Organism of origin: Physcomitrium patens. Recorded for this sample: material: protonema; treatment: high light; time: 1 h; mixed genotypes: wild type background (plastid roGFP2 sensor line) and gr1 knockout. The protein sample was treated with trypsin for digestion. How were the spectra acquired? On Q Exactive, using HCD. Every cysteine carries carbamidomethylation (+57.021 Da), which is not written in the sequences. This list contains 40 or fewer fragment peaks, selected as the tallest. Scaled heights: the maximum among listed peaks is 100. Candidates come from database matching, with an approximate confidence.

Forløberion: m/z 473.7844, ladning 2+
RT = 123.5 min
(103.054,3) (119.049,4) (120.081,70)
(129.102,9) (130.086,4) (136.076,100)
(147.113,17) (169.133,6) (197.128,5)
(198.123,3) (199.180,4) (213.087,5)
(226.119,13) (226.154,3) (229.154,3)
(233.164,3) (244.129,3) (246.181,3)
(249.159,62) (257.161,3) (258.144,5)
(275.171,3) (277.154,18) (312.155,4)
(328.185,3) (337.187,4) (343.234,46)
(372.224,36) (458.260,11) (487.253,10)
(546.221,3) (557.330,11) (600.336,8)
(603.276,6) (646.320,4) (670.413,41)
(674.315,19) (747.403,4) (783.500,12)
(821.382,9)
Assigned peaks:
147.113 → y1 +K
246.181 → y2 +V
343.234 → y3 +P
458.260 → y4 +D
557.330 → y5 +V
670.413 → y6 +L
783.500 → y7 +L
277.154 → b2 +YL
129.102 → y1-H2O
130.086 → y1-NH3
229.154 → y2-NH3
372.224 → b3-H2O
249.159 → a2
169.133 → internal PV-CO
197.128 → internal PV
213.087 → internal DP
312.155 → internal VDP
328.185 → internal LVD
136.076 → imm(Y)
Sequence: YLLVDPVK - confident, 99%
PTMs: none | Chemical formula: C46H75N9O12 | Monoisotopic mass: 945.5535 Da | Precursor mass error: +0.8 ppm | Backbone bonds with an ion: 7 of 7 | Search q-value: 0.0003 | Protein: Chlorophyll synthase (PHYPA_017328, A0A2K1JLS3) | Protein positions: 361-368 | Stretches of unproven order: none
Likely interfering peptide: KPDFDAFIDPQK/3 at m/z 474.24, with b2 226.154, y2 275.171, y4 487.253, y5 600.336, b5 603.276, b6 674.315, y6 747.403, b7 821.382